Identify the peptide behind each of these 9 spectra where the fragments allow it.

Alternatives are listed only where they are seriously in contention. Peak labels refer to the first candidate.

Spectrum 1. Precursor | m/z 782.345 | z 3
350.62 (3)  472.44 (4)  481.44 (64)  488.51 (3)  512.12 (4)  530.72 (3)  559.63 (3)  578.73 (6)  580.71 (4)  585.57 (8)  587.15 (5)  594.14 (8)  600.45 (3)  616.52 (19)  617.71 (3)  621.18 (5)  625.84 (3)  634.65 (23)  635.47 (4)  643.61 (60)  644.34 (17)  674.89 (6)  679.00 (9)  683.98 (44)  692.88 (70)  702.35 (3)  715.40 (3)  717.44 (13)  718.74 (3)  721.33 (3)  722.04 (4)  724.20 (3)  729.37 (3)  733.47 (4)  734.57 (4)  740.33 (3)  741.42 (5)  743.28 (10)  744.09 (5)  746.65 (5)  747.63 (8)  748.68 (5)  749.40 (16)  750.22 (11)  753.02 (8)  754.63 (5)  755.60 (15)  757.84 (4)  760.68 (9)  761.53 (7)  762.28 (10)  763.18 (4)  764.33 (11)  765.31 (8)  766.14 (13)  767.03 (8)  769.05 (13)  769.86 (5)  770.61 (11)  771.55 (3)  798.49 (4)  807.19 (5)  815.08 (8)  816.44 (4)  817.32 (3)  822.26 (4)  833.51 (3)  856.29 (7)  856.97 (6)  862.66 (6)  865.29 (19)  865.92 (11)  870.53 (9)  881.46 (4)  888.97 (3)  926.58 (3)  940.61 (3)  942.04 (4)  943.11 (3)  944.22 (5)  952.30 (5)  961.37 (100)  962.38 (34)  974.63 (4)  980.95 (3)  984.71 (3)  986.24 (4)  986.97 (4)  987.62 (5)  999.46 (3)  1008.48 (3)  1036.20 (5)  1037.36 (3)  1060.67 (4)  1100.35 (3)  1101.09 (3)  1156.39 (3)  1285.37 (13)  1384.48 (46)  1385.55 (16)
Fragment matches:
m/z 481.44: y8++
m/z 634.65: b11-NH3++ or b11-H2O++
m/z 643.61: b11++ or b12-H3PO4++
m/z 683.98: b12-H2O++
m/z 692.88: b12++
m/z 717.44: y6
m/z 766.14: b14-H3PO4++
m/z 769.05: b7
m/z 769.86: b7 isotope
m/z 815.08: b14++
m/z 816.44: b15-H3PO4++
m/z 865.29: b15++ or b16-H3PO4++
m/z 961.37: y8
m/z 962.38: y8 isotope
m/z 986.97: b18-H3PO4++
m/z 1156.39: b10
m/z 1285.37: b11
m/z 1384.48: b12
m/z 1385.55: b12 isotope
Leading candidate: RSSIS(+79.97)GTEEEEVPFTPDEQK
Confidence in the match: outside chance
Other possibilities: RSS(+79.97)ISGTEEEEVPFTPDEQK (outside chance); RS(+79.97)SISGTEEEEVPFTPDEQK (outside chance); RSSISGT(+79.97)EEEEVPFTPDEQK (outside chance)

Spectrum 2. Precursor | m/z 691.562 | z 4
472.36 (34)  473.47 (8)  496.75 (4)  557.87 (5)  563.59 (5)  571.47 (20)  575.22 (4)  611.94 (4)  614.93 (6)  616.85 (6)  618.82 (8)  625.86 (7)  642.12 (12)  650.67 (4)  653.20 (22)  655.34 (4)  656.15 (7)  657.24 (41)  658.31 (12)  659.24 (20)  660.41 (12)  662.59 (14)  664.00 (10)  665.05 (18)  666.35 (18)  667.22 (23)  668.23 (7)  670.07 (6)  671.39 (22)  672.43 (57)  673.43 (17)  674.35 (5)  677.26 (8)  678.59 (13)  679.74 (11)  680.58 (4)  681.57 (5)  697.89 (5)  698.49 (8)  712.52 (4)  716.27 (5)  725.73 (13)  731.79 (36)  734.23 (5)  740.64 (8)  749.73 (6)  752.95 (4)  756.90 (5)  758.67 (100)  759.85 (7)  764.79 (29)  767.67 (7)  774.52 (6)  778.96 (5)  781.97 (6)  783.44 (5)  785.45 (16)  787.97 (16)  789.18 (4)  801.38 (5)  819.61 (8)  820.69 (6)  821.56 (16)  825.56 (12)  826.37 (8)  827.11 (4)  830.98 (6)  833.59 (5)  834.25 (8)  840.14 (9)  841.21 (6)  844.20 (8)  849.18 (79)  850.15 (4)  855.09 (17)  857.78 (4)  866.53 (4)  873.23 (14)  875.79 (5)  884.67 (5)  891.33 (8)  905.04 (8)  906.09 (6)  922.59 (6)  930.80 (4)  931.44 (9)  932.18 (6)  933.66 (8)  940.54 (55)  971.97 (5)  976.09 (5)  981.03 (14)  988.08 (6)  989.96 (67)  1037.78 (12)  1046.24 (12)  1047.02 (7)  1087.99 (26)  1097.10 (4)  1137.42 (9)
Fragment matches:
m/z 472.36: y4
m/z 473.47: y4 isotope
m/z 571.47: y5
m/z 653.20: b12++
m/z 667.22: p-H3PO4++++
m/z 672.43: y6
m/z 673.43: y6 isotope
m/z 785.45: y7
m/z 827.11: b16-H3PO4++
m/z 884.67: y8
m/z 931.44: b17-H2O++
m/z 940.54: b17++
m/z 981.03: b18-H2O++
m/z 989.96: b18++
m/z 1087.99: b20-H2O++
Leading candidate: AEALS(+79.97)SLHGDDQDSEDEVLTVPEVK
Confidence in the match: outside chance
Other possibilities: AEALSSLHGDDQDS(+79.97)EDEVLTVPEVK (outside chance); AEALSS(+79.97)LHGDDQDSEDEVLTVPEVK (outside chance)
From protein: Cation-independent mannose-6-phosphate receptor (Igf2r, Q07113)

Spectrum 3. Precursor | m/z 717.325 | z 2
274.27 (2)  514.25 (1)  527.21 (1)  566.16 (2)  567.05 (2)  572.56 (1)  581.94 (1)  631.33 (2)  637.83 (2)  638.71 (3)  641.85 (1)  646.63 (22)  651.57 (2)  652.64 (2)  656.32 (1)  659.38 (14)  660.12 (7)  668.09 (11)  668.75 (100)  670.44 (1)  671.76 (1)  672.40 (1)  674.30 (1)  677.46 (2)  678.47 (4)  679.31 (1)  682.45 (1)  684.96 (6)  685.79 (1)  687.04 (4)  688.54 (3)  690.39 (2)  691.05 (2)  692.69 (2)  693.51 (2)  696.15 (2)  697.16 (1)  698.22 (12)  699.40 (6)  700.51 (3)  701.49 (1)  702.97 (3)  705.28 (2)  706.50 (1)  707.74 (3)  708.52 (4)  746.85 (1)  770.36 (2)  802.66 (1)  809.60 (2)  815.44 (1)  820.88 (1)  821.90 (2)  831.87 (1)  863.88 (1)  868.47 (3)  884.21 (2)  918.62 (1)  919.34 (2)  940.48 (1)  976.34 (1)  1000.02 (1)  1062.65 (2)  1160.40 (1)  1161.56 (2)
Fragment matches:
m/z 566.16: y4
m/z 668.75: p-H3PO4++
m/z 708.52: p-H2O++
m/z 770.36: b7-H3PO4
m/z 868.47: b7
m/z 1161.56: b10-H3PO4
Leading candidate: SRLTS(+79.97)QDYEVR
Confidence in the match: favoured
Other possibilities: S(+79.97)RLTSQDYEVR (outside chance); SRLT(+79.97)SQDYEVR (outside chance)
From protein: Chromodomain-helicase-DNA-binding protein 8 (Chd8, Q09XV5)

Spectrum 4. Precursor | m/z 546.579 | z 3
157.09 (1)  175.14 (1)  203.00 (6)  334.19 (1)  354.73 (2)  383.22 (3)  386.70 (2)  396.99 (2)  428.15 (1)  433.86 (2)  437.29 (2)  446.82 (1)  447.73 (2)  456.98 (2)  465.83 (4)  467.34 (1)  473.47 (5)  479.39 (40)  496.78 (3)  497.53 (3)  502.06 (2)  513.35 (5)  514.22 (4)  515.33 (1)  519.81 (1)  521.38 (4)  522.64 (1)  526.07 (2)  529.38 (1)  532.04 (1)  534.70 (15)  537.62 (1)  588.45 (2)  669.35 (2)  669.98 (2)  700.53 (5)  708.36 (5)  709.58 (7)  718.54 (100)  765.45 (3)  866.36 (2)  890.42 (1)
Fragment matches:
m/z 203.00: b2
m/z 354.73: y6++
m/z 383.22: y7++
m/z 433.86: y8++
m/z 437.29: b8++
m/z 465.83: b9++
m/z 479.39: y13+++
m/z 513.35: y5-H3PO4
m/z 669.35: y13-H3PO4++
m/z 708.36: y6
m/z 718.54: y13++
m/z 765.45: y7
Leading candidate: SDPYHATTGPLS(+79.97)PSK
Confidence in the match: probable
Other possibilities: SDPYHATTGPLSPS(+79.97)K (outside chance)
Modifications: phosphorylation on S12 | Share of listed intensity explained: 69% | From protein: Gap junction alpha-1 protein (Gja1, P23242) | Order not fixed by the main ion series: S1-D2, P3-T7, P10-K15

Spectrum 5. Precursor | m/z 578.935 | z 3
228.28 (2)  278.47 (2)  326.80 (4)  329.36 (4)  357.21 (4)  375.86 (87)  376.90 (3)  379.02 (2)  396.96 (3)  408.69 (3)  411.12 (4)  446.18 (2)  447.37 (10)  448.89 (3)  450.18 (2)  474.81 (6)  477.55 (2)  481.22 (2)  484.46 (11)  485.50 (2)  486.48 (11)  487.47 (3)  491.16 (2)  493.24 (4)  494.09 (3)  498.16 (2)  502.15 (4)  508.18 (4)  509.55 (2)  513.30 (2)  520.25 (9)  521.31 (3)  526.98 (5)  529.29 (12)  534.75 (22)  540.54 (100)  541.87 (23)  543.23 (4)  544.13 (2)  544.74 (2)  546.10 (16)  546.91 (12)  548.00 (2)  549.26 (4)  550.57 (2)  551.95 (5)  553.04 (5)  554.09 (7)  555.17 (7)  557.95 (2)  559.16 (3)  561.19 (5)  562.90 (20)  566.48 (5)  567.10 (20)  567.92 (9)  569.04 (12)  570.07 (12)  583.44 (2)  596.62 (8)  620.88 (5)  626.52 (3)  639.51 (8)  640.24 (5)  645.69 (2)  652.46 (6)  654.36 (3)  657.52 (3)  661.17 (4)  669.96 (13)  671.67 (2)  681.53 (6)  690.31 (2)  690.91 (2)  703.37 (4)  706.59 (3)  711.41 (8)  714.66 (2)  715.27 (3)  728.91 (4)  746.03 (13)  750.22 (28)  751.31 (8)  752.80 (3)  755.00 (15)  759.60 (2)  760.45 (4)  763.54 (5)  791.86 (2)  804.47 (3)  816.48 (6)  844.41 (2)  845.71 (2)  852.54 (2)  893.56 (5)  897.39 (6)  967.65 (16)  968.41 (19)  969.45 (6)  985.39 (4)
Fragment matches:
m/z 375.86: y6++
m/z 408.69: b7-H3PO4++
m/z 446.18: b4-H3PO4
m/z 484.46: b8-H2O++
m/z 486.48: y4
m/z 487.47: y4 isotope
m/z 541.87: b9++
m/z 596.62: y10++
m/z 652.46: y6-H3PO4
m/z 669.96: y11++
m/z 711.41: y12-H2O++
m/z 750.22: y6
m/z 751.31: y6 isotope
m/z 755.00: y13-H3PO4++
m/z 985.39: b8
Leading candidate: QS(+79.97)TFIKEAPS(+79.97)PTLR
Confidence in the match: uncertain
Other possibilities: QST(+79.97)FIKEAPS(+79.97)PTLR (outside chance); QS(+79.97)TFIKEAPSPT(+79.97)LR (outside chance); QST(+79.97)FIKEAPSPT(+79.97)LR (outside chance)
From protein: Adenomatous polyposis coli protein (Apc, Q61315)

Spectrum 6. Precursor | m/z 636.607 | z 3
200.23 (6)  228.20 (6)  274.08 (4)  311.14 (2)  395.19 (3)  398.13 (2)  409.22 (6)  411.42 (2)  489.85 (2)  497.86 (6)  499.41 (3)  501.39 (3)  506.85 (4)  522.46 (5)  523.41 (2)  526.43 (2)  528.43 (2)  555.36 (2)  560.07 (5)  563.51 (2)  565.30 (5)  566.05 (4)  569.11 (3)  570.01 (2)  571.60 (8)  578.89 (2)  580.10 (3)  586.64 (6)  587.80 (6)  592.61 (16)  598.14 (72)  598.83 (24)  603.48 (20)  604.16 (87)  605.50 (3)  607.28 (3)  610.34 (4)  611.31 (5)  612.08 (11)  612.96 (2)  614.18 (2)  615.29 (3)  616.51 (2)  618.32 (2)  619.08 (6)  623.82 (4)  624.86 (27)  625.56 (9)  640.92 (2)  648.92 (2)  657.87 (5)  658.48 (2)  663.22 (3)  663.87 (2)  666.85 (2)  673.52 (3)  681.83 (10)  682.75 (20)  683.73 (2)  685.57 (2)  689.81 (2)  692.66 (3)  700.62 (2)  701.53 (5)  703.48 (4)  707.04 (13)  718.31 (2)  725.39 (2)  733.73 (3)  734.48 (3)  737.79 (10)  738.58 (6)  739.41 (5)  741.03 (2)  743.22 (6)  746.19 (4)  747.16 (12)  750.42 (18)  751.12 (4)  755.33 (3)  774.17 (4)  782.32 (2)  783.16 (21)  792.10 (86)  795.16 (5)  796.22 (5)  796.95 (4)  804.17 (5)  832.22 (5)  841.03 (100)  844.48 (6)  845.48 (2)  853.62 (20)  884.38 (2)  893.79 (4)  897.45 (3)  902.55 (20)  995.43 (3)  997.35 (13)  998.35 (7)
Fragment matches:
m/z 228.20: b2
m/z 311.14: b3-H3PO4
m/z 398.13: b4-H3PO4
m/z 409.22: b3
m/z 501.39: y4
m/z 598.14: b11-H3PO4++
m/z 598.83: y15+++
m/z 604.16: p-H3PO4+++
m/z 707.04: y12++
m/z 750.42: y13++
m/z 783.16: y6 or b7
m/z 792.10: y14-H3PO4++
m/z 841.03: y14++
Leading candidate: NLT(+79.97)SSSLNDIS(+79.97)DKPEK
Confidence in the match: outside chance
Other possibilities: NLT(+79.97)SSS(+79.97)LNDISDKPEK (outside chance); NLTS(+79.97)SS(+79.97)LNDISDKPEK (outside chance)
From protein: Electrogenic sodium bicarbonate cotransporter 1 (Slc4a4, O88343)

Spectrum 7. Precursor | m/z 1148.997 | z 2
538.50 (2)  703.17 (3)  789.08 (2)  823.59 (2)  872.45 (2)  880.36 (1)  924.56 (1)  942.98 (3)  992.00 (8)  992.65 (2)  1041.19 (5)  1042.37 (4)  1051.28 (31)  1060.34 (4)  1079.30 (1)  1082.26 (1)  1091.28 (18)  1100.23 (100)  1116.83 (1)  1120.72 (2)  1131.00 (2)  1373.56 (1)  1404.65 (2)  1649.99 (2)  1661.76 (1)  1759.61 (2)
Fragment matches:
m/z 789.08: y14++
m/z 823.59: y7
m/z 924.56: y8
m/z 992.00: y18-H3PO4++
m/z 1041.19: y18++
m/z 1100.23: p-H3PO4++
m/z 1373.56: b12
m/z 1661.76: b16-H3PO4
Leading candidate: TDGS(+79.97)IS(+79.97)GDRQPVTVADYISR
Confidence in the match: probable
Modifications: phosphorylation on S4 and phosphorylation on S6 | Share of listed intensity explained: 60% | From protein: RNA-binding protein FXR2 (Fxr2, Q9WVR4) | Order not fixed by the main ion series: T1-D2, G3-S6, G7-V12, V14-R20

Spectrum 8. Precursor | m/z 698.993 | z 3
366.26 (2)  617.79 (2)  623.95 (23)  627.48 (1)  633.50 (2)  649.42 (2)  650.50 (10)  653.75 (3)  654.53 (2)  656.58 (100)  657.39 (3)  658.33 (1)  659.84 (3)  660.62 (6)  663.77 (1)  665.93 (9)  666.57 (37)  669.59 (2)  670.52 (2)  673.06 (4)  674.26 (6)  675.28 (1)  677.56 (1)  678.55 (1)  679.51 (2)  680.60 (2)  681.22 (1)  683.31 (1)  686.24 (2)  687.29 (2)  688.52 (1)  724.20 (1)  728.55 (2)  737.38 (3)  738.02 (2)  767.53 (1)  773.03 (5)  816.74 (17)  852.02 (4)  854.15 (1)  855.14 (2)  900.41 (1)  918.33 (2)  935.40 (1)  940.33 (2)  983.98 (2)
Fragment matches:
m/z 623.95: y17+++ or y18-H3PO4+++
m/z 653.75: y12++
m/z 656.58: y18+++
m/z 666.57: p-H3PO4+++
m/z 773.03: y14++
m/z 816.74: y15++
m/z 852.02: y16++
Leading candidate: GAPS(+79.97)ASAS(+79.97)PTEAGPLRPQIK
Confidence in the match: favoured

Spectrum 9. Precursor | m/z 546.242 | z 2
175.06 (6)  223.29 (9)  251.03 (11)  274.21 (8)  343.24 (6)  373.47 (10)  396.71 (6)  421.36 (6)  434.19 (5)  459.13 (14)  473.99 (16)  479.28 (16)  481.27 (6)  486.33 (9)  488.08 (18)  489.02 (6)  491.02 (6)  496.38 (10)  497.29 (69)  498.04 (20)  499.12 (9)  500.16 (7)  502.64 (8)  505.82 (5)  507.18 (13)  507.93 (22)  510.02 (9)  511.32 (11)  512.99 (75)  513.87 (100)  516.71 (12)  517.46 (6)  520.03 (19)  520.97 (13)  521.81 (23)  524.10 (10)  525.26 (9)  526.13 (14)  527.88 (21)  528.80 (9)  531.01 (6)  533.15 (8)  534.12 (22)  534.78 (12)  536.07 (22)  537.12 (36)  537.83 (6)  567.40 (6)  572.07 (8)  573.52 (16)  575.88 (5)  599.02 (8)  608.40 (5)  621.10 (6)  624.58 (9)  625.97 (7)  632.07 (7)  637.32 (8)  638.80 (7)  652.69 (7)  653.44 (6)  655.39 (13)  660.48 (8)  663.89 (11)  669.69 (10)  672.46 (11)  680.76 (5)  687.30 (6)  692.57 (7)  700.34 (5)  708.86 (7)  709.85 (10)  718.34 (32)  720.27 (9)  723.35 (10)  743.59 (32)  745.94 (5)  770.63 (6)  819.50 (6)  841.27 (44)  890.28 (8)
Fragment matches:
m/z 175.06: y1
m/z 223.29: a2
m/z 251.03: b2
m/z 274.21: y2
m/z 373.47: y3
m/z 497.29: p-H3PO4++
m/z 537.12: p-H2O++
m/z 621.10: b6-H3PO4
m/z 672.46: y6-H3PO4
m/z 720.27: b7-H3PO4
m/z 743.59: y7-H3PO4
m/z 819.50: b8-H3PO4
m/z 841.27: y7
Leading candidate: SYAS(+79.97)ETVVR
Confidence in the match: favoured
Other possibilities: SYASET(+79.97)VVR (outside chance)
From protein: Glial fibrillary acidic protein (Gfap, P03995)

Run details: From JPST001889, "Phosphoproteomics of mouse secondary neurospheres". Sample: Mus musculus. The study asks whether chitinase-like protein 3 (CHIL3), secreted by endothelial colony-forming cells, acts as a niche factor for neural stem cells. Mouse secondary neurospheres were cultured with recombinant CHIL3 or with control medium plus FGF-2 and EGF for 3 or 7 days, and their phosphoproteomes were compared by label-free nanoLC-MS/MS. The proteins were cleaved with trypsin. These spectra were measured on LTQ Orbitrap. MS2 resolution: low (0.5 m/z tolerance).